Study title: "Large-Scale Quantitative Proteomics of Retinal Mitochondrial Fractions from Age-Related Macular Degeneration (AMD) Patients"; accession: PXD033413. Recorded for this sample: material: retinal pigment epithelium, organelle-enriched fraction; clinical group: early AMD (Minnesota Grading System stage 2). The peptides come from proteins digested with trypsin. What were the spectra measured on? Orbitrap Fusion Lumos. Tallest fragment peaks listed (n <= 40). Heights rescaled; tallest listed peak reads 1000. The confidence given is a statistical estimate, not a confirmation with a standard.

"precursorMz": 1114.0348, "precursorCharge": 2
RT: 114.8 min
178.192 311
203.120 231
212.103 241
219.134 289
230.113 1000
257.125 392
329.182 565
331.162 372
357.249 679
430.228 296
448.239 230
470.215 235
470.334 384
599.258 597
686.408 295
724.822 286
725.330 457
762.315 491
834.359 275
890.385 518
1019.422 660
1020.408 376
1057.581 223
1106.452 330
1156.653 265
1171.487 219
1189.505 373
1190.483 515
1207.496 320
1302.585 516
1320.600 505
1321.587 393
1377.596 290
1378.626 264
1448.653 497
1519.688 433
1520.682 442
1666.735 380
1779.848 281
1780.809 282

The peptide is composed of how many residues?
Its length is 20 residues.

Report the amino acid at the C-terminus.
That is valine (V).

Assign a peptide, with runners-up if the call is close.
GQFHEYQESTIGAAFLTQTV (confident)

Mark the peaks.
- internal TQ-H2O, 212.103
- y2, 219.134
- internal TQ, 230.113
- y3-H2O, 329.182
- internal TQT, 331.162
- y4-H2O, 430.228
- y4, 448.239
- b4, 470.215
- b5, 599.258
- b13++, 724.822
- b13++ isotope, 725.330
- b6, 762.315
- b7, 890.385
- b8, 1019.422
- b9, 1106.452
- b10-H2O, 1189.505
- b10-NH3, 1190.483
- b10, 1207.496
- b11-H2O, 1302.585
- b11, 1320.600
- b12, 1377.596
- b13, 1448.653
- b14, 1519.688
- b14 isotope, 1520.682
- b15, 1666.735
- b16, 1779.848

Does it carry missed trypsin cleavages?
No site was missed.

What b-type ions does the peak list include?
b4, b5, b6, b7, b8, b9, b10, b11, b12, b13, b14, b15 and b16.